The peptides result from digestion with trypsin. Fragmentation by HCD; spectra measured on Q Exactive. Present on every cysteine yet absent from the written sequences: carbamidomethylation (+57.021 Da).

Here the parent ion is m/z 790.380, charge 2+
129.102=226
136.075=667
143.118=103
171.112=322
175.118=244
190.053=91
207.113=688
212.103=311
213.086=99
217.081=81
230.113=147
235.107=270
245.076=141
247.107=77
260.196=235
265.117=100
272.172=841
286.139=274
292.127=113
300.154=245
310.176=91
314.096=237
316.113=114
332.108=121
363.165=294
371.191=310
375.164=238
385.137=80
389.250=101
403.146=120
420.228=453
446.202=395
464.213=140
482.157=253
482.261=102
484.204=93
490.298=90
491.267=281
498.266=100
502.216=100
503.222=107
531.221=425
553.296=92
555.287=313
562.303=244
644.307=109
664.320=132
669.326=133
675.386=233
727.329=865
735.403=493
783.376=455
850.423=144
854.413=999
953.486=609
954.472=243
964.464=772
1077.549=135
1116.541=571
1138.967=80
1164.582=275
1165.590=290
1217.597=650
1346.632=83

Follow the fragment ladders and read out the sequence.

The precursor appears at m/z 790.380 with charge 2+; its neutral mass is 1578.745 Da.

y series, C-terminal residue first, counted from water plus a proton (19.018):
y1 175.118: +156.100 = R
y2 272.172: +97.054 = P
y4 498.266: +226.094 = a gap, perhaps E + P
y5 555.287: +57.021 = G
y6 669.326: +114.039 = N
y7 783.376: +114.050 = N
y8 854.413: +71.037 = A
y9 953.486: +99.073 = V
y10 1116.541: +163.055 = Y
y11 1217.597: +101.056 = T
Going from the last y ion to the whole peptide (MH+): 362.16 = a gap, left open

With a proton (1.007) as the starting point, the b ladder from the N-terminus reads:
b2 235.107: +234.100 = a gap, perhaps A + Y, or F + S, or H + P
b3 363.165: +128.058 = Q
b4 464.213: +101.048 = T

So far the sequence reads (234.100 Da)QTYVANNG(226.094 Da)PR, with masses in place of the unread parts.

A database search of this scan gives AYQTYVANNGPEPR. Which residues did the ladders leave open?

234.100 Da is AY, whose residues add up to 234.100.
226.094 Da is PE, whose residues add up to 226.095.
Peptide mass: 1578.743 Da (calculated).

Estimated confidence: near certain
Identified fragments:
136.08  Imm-Y
143.12  internal VA-CO
171.11  internal VA
175.12  y1
207.11  a2
212.10  internal QT-H2O
230.11  internal QT
235.11  b2
247.11  internal TY-H2O
265.12  internal TY
272.17  y2
292.13  internal YQ
363.17  b3
446.20  b4-H2O
464.21  b4
498.27  y4
555.29  y5
664.32  y12-H2O++
669.33  y6
783.38  y7
854.41  y8
953.49  y9
1116.54  y10
1217.60  y11